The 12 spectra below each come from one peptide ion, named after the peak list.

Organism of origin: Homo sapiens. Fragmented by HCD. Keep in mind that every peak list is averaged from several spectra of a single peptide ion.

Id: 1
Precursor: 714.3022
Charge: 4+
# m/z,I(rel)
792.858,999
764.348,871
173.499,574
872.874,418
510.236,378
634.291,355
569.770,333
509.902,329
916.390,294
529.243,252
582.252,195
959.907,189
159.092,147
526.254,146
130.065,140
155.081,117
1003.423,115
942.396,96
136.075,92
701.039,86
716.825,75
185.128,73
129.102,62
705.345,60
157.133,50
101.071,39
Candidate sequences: {"GPYGSGSGWSSSC[Carbamidomethyl]GPYESGSGHSSGLGHR": "high"}
Chemical formula: C118H168N38O44S; Matched intensity: 77%
Peak assignments: 526.25 (y11 2+) | 569.77 (y12 2+) | 634.29 (y13 2+) | 764.35 (y15 2+) | 509.90 (y15 3+) | 792.86 (y16 2+) | 872.87 (y17 2+) | 582.25 (y17 3+) | 916.39 (y18 2+) | 959.91 (y19 2+) | 1003.42 (y20 2+) | 155.08 (b2) | 136.08 (imm(Y)) | 159.09 (imm(W)) | 510.24 (y15 3+ iso1)

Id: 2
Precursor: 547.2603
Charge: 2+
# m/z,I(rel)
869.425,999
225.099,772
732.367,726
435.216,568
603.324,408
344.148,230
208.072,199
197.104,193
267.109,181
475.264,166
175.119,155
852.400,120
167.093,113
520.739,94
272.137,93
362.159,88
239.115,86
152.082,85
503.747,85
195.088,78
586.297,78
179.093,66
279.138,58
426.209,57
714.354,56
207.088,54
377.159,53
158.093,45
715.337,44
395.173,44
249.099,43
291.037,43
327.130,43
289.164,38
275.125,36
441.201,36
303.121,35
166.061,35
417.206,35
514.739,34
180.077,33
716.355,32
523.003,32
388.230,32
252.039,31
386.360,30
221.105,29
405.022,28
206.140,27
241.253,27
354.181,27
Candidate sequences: {"SHHEQSVNR": "very high"}
Chemical formula: C43H68N18O16; Matched intensity: 81%
Peak assignments: 175.12 (y1) | 289.16 (y2) | 388.23 (y3) | 475.26 (y4) | 603.32 (y5) | 732.37 (y6) | 869.43 (y7) | 435.22 (y7 2+) | 503.75 (y8 2+) | 225.10 (b2) | 362.16 (b3) | 158.09 (y1-NH3) | 272.14 (y2-NH3) | 586.30 (y5-NH3) | 714.35 (y6-H2O) | 715.34 (y6-NH3) | 852.40 (y7-NH3) | 426.21 (y7-H2O 2+) | 207.09 (b2-H2O) | 344.15 (b3-H2O) | 197.10 (a2) | 239.12 (int. HE-CO) | 249.10 (int. HE-H2O) | 267.11 (int. HE) | 275.13 (int. HH) | 377.16 (int. HEQ-H2O) | 395.17 (int. HEQ)

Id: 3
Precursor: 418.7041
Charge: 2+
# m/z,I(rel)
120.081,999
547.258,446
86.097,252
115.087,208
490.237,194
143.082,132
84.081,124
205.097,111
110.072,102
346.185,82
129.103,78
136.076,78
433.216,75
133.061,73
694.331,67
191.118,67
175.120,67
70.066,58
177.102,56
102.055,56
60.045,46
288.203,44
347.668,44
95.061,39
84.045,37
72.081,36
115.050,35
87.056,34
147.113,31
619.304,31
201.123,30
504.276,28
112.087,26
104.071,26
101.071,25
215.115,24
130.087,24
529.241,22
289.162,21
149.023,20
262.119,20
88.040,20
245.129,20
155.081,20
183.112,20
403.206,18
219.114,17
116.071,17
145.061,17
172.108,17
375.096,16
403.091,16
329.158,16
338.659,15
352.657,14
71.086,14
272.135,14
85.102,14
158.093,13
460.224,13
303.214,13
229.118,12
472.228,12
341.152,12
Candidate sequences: {"AAFGGSGGRG": "very high"}
Chemical formula: C34H53N13O12; Matched intensity: 64%
Peak assignments: 289.16 (y3) | 346.19 (y4) | 433.22 (y5) | 490.24 (y6) | 547.26 (y7) | 694.33 (y8) | 347.67 (y8 2+) | 143.08 (b2) | 215.12 (y2-NH3) | 472.23 (y6-H2O) | 338.66 (y8-H2O 2+) | 329.16 (b4-H2O) | 115.09 (a2) | 87.06 (int. GG-CO) | 115.05 (int. GG) | 145.06 (int. GS) | 177.10 (int. FG-CO) | 191.12 (int. AF-CO) | 205.10 (int. FG) | 219.11 (int. AF) | 262.12 (int. FGG) | 60.05 (imm(S)) | 112.09 (imm(R-NH3)) | 120.08 (imm(F))

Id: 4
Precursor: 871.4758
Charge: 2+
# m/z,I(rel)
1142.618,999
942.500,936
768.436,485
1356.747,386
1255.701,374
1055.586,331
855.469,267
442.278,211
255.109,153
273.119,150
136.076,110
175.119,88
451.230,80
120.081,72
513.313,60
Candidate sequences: {"GNTLTISISSPASAPIGR": "very high"}
Chemical formula: C74H128N22O26; Matched intensity: 73%
Peak assignments: 175.12 (y1) | 442.28 (y4) | 513.31 (y5) | 768.44 (y8) | 855.47 (y9) | 942.50 (y10) | 1055.59 (y11) | 1255.70 (y13) | 1356.75 (y14) | 273.12 (b3) | 255.11 (b3-H2O)

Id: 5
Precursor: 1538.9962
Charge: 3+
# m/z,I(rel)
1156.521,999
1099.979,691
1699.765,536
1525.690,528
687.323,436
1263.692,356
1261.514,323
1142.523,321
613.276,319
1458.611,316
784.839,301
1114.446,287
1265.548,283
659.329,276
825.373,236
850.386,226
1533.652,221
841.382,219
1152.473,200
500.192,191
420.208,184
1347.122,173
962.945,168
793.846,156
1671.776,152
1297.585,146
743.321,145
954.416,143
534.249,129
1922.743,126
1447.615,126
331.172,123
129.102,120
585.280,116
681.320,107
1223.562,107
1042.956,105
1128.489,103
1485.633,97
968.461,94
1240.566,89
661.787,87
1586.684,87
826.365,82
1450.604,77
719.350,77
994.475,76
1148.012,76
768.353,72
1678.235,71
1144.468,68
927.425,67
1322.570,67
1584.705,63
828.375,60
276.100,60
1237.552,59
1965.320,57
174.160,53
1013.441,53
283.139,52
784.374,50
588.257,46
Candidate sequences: {"SSRPC[Carbamidomethyl]VPPSC[Carbamidomethyl]HGYTLPGAC[Carbamidomethyl]NIPANVSNC[Carbamidomethyl]NWFC[Carbamidomethyl]EGSFNGSEK": "very high"}
Chemical formula: C194H288N58O64S5; Matched intensity: 79%
Peak assignments: 420.21 (y4) | 534.25 (y5) | 681.32 (y6) | 768.35 (y7) | 825.37 (y8) | 954.42 (y9) | 1114.45 (y10) | 1261.51 (y11) | 1922.74 (y16) | 1152.47 (y20 2+) | 1458.61 (y26 2+) | 331.17 (b3) | 588.26 (b5) | 687.32 (b6) | 784.37 (b7) | 968.46 (b9) | 1128.49 (b10) | 1265.55 (b11) | 1322.57 (b12) | 661.79 (b12 2+) | 1485.63 (b13) | 743.32 (b13 2+) | 1586.68 (b14) | 793.85 (b14 2+) | 1699.77 (b15) | 850.39 (b15 2+) | 927.43 (b17 2+) | 962.95 (b18 2+) | 1042.96 (b19 2+) | 1099.98 (b20 2+) | 1156.52 (b21 2+) | 1240.57 (b23 2+) | 1297.59 (b24 2+) | 1347.12 (b25 2+) | 1584.71 (b29 2+) | 129.10 (y1-H2O) | 784.84 (b14-H2O 2+) | 841.38 (b15-H2O 2+) | 1148.01 (b21-NH3 2+) | 659.33 (a6) | 1237.55 (a11) | 1671.78 (a15) | 283.14 (int. PAN) | 500.19 (int. PGAC[Carbamidomethyl]N) | 613.28 (int. PGAC[Carbamidomethyl]NI) | 826.37 (y8 iso1)

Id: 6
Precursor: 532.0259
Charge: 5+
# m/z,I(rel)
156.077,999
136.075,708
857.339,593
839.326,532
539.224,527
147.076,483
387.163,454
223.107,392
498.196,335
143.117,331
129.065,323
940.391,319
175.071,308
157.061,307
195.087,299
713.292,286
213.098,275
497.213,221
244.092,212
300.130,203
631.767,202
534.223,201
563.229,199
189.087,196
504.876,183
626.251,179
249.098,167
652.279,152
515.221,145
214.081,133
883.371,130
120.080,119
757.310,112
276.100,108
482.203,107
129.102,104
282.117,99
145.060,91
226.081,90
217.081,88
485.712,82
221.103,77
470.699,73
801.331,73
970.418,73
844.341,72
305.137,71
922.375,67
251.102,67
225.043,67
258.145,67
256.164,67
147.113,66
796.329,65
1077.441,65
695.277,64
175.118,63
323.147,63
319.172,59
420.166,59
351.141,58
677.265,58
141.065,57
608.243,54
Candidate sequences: {"SEQHGSSSGLSSSYGQHGSGSHQSSGH": "very high"}
Chemical formula: C104H154N38O45; Matched intensity: 78%
Peak assignments: 156.08 (y1) | 213.10 (y2) | 300.13 (y3) | 387.16 (y4) | 515.22 (y5) | 652.28 (y6) | 796.33 (y8) | 883.37 (y9) | 940.39 (y10) | 470.70 (y10 2+) | 1077.44 (y11) | 631.77 (y13 2+) | 504.88 (y15 3+) | 217.08 (b2) | 482.20 (b4) | 539.22 (b5) | 626.25 (b6) | 713.29 (b7) | 857.34 (b9) | 970.42 (b10) | 485.71 (b10 2+) | 757.31 (b23 3+) | 195.09 (y2-H2O) | 282.12 (y3-H2O) | 497.21 (y5-H2O) | 498.20 (y5-NH3) | 922.38 (y10-H2O) | 608.24 (b6-H2O) | 695.28 (b7-H2O) | 839.33 (b9-H2O) | 420.17 (b9-H2O 2+) | 189.09 (a2) | 145.06 (int. GS) | 147.08 (int. SS-CO) | 157.06 (int. SS-H2O) | 175.07 (int. SS) | 223.11 (int. SY-CO) | 251.10 (int. SY) | 258.15 (int. SGL) | 323.15 (int. QHG) | 136.08 (imm(Y))

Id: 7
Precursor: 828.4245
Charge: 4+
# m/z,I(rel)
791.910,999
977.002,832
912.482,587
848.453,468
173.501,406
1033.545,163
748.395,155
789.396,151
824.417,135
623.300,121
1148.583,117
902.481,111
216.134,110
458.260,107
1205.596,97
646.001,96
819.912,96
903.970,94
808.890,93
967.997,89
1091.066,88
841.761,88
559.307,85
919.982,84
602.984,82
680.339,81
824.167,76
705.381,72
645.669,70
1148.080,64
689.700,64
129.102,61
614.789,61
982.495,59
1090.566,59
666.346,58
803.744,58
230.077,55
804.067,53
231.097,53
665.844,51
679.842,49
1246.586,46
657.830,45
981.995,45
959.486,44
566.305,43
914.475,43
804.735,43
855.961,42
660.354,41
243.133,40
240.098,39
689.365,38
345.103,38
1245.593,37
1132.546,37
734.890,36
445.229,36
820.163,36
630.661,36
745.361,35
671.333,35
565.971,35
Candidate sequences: {"SKELTTEIDNNIEQISSYKSEITELRRN": "very high"}
Chemical formula: C139H232N40O53; Matched intensity: 72%
Peak assignments: 748.40 (y12 2+) | 791.91 (y13 2+) | 848.45 (y14 2+) | 565.97 (y14 3+) | 912.48 (y15 2+) | 977.00 (y16 2+) | 1033.55 (y17 2+) | 689.37 (y17 3+) | 1090.57 (y18 2+) | 803.74 (y20 3+) | 216.13 (b2) | 458.26 (b4) | 559.31 (b5) | 660.35 (b6) | 789.40 (b7) | 902.48 (b8) | 1245.59 (b11) | 623.30 (b11 2+) | 679.84 (b12 2+) | 903.97 (y15-NH3 2+) | 968.00 (y16-H2O 2+) | 614.79 (b11-NH3 2+) | 671.33 (b12-NH3 2+) | 1132.55 (b20-NH3 2+) | 824.17 (precursor-NH3 4+) | 230.08 (int. DN) | 231.10 (int. TE) | 243.13 (int. EL) | 445.23 (int. ELTT) | 566.31 (y14 3+ iso1) | 680.34 (b12 2+ iso1) | 689.70 (y17 3+ iso1) | 804.07 (y20 3+ iso1) | 824.42 (precursor-NH3 4+ iso1) | 1091.07 (y18 2+ iso1) | 1246.59 (b11 iso1)

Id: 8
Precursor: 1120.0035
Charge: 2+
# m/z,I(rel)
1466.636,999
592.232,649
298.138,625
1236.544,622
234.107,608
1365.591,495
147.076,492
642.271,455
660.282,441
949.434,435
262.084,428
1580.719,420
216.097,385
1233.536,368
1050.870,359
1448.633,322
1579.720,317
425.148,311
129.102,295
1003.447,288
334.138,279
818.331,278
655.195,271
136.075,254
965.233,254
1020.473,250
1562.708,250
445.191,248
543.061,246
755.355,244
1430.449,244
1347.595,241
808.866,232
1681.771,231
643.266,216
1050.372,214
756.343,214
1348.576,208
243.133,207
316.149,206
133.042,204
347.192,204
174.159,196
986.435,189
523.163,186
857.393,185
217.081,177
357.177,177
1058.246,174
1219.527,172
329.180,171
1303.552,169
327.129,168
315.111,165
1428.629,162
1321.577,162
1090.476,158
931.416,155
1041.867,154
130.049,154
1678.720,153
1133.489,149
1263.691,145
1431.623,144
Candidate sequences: {"DSLENTLTESEAHYSSQLSQ": "very high"}
Chemical formula: C92H143N25O40; Matched intensity: 58%
Peak assignments: 147.08 (y1) | 234.11 (y2) | 347.19 (y3) | 949.43 (y8) | 1020.47 (y9) | 1236.54 (y11) | 1365.59 (y12) | 1466.64 (y13) | 1579.72 (y14) | 316.15 (b3) | 445.19 (b4) | 660.28 (b6) | 1003.45 (b9) | 1090.48 (b10) | 1219.53 (b11) | 130.05 (y1-NH3) | 216.10 (y2-H2O) | 217.08 (y2-NH3) | 329.18 (y3-H2O) | 931.42 (y8-H2O) | 1448.63 (y13-H2O) | 298.14 (b3-H2O) | 642.27 (b6-H2O) | 755.36 (b7-H2O) | 756.34 (b7-NH3) | 857.39 (b8-NH3) | 986.44 (b9-NH3) | 243.13 (int. LE) | 357.18 (int. LEN) | 136.08 (imm(Y)) | 643.27 (b6-H2O iso1) | 1580.72 (y14 iso1)

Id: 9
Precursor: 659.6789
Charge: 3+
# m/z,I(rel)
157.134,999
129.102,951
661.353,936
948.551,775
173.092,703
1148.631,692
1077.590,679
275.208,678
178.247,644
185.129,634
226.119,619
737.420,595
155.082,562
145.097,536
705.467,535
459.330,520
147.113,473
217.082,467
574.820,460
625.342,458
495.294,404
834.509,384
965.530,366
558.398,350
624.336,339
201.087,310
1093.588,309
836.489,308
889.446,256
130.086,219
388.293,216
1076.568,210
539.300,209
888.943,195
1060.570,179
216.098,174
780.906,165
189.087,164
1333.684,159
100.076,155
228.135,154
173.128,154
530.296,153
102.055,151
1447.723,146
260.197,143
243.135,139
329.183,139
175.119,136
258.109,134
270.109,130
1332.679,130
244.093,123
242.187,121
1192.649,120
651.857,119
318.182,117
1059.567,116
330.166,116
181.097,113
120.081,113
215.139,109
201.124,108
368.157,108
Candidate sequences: {"EVVC[Carbamidomethyl]RANAENEFVALKK": "very high"}
Chemical formula: C85H141N25O27S; Matched intensity: 38%
Peak assignments: 147.11 (y1) | 275.21 (y2) | 388.29 (y3) | 459.33 (y4) | 558.40 (y5) | 705.47 (y6) | 834.51 (y7) | 948.55 (y8) | 1077.59 (y9) | 539.30 (y9 2+) | 1148.63 (y10) | 574.82 (y10 2+) | 129.10 (y1-H2O) | 130.09 (y1-NH3) | 1060.57 (y9-NH3) | 530.30 (y9-H2O 2+) | 102.06 (a1) | 201.12 (a2) | 318.18 (int. FVA) | 120.08 (imm(F))

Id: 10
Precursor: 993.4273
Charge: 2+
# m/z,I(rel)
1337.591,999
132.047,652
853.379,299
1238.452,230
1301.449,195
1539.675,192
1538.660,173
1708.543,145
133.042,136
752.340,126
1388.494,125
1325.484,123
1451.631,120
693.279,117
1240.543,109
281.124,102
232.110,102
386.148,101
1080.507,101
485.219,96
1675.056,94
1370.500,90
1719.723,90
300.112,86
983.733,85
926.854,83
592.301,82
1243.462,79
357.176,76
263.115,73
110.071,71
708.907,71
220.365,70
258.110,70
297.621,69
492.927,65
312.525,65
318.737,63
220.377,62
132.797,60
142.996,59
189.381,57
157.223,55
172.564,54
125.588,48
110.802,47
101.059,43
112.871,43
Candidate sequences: {"TSC[Carbamidomethyl]VSNPC[Carbamidomethyl]QVTC[Carbamidomethyl]SRQTT": "very high"}
Chemical formula: C75H128N26O31S3; Matched intensity: 41%
Peak assignments: 592.30 (y5) | 752.34 (y6) | 853.38 (y7) | 1080.51 (y9) | 1240.54 (y10) | 1337.59 (y11) | 1451.63 (y12) | 1538.66 (y13) | 386.15 (int. PC[Carbamidomethyl]Q) | 485.22 (int. PC[Carbamidomethyl]QV) | 133.04 (imm(C(cam))) | 1539.68 (y13 iso1)

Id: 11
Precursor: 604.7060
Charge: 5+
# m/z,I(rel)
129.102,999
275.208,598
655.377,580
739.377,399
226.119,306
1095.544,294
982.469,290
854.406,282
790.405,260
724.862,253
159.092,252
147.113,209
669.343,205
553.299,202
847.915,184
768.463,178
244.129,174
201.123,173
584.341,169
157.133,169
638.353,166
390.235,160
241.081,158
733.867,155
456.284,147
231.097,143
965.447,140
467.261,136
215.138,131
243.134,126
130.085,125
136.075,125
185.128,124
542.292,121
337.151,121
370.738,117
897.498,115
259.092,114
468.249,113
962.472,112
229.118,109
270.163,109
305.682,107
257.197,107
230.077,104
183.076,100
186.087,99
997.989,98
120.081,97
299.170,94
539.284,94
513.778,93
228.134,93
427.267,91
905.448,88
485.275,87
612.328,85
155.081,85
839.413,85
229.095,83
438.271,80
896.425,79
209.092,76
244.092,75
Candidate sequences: {"LDKVQALEEANNDLENKIQDWYDKK": "very high"}
Chemical formula: C132H207N35O46; Matched intensity: 83%
Peak assignments: 147.11 (y1) | 275.21 (y2) | 390.24 (y3) | 553.30 (y4) | 739.38 (y5) | 854.41 (y6) | 982.47 (y7) | 1095.54 (y8) | 612.33 (y9 2+) | 669.34 (y10 2+) | 733.87 (y11 2+) | 790.41 (y12 2+) | 847.92 (y13 2+) | 229.12 (b2) | 456.28 (b4) | 584.34 (b5) | 655.38 (b6) | 768.46 (b7) | 897.50 (b8) | 513.78 (b9 2+) | 129.10 (y1-H2O) | 130.09 (y1-NH3) | 257.20 (y2-H2O) | 965.45 (y7-NH3) | 724.86 (y11-H2O 2+) | 839.41 (y13-NH3 2+) | 896.43 (y14-NH3 2+) | 438.27 (b4-H2O) | 638.35 (b6-NH3) | 201.12 (a2) | 157.13 (int. AL-CO) | 185.13 (int. AL) | 186.09 (int. AN) | 215.14 (int. LE-CO) | 228.13 (int. VQ) | 229.10 (int. NN) | 230.08 (int. ND) | 231.10 (int. EE-CO) | 241.08 (int. EE-H2O) | 243.13 (int. LE) | 244.09 (int. EN) | 244.13 (int. DK) | 259.09 (int. EE) | 299.17 (int. VQA) | 427.27 (int. KVQA) | 485.28 (int. LENK) | 136.08 (imm(Y)) | 159.09 (imm(W))

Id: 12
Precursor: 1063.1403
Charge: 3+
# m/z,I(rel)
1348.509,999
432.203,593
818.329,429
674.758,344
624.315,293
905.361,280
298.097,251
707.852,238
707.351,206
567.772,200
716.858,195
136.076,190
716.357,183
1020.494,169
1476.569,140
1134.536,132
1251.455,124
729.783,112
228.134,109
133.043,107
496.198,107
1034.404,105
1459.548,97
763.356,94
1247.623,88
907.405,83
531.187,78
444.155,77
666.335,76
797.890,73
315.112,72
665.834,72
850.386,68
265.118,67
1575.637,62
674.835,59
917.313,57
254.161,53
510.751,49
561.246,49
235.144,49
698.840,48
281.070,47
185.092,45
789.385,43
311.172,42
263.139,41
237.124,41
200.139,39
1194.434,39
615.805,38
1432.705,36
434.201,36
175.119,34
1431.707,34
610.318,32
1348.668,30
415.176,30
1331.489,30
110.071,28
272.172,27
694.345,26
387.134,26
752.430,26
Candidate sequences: {"C[Carbamidomethyl]HPTPGLSGINLTTYVQPGC[Carbamidomethyl]ESPC[Carbamidomethyl]EPRC[Carbamidomethyl]": "very high"}
Chemical formula: C132H207N39O45S4; Matched intensity: 89%
Peak assignments: 432.20 (y3) | 561.25 (y4) | 818.33 (y6) | 905.36 (y7) | 1034.40 (y8) | 1194.43 (y9) | 1251.46 (y10) | 1348.51 (y11) | 674.76 (y11 2+) | 1476.57 (y12) | 1575.64 (y13) | 298.10 (b2) | 496.20 (b4) | 763.36 (b7) | 850.39 (b8) | 907.41 (b9) | 1020.49 (b10) | 510.75 (b10 2+) | 1134.54 (b11) | 567.77 (b11 2+) | 1247.62 (b12) | 624.32 (b12 2+) | 1348.67 (b13) | 674.84 (b13 2+) | 415.18 (y3-NH3) | 1331.49 (y11-NH3) | 1459.55 (y12-NH3) | 729.78 (y12-H2O 2+) | 615.81 (b12-NH3 2+) | 665.83 (b13-H2O 2+) | 1431.71 (b14-H2O) | 716.36 (b14-H2O 2+) | 797.89 (b15-H2O 2+) | 133.04 (a1) | 185.09 (int. SP) | 200.14 (int. IN-CO) | 228.13 (int. IN) | 235.14 (int. YV-CO) | 237.12 (int. TY-CO) | 254.16 (int. PR) | 263.14 (int. YV) | 265.12 (int. TY) | 315.11 (int. PGC[Carbamidomethyl]) | 387.13 (int. PC[Carbamidomethyl]E) | 444.16 (int. PGC[Carbamidomethyl]E) | 531.19 (int. PGC[Carbamidomethyl]ES) | 110.07 (imm(H)) | 136.08 (imm(Y)) | 666.34 (b13-H2O 2+ iso1) | 716.86 (b14-H2O 2+ iso1) | 1432.71 (b14-H2O iso1)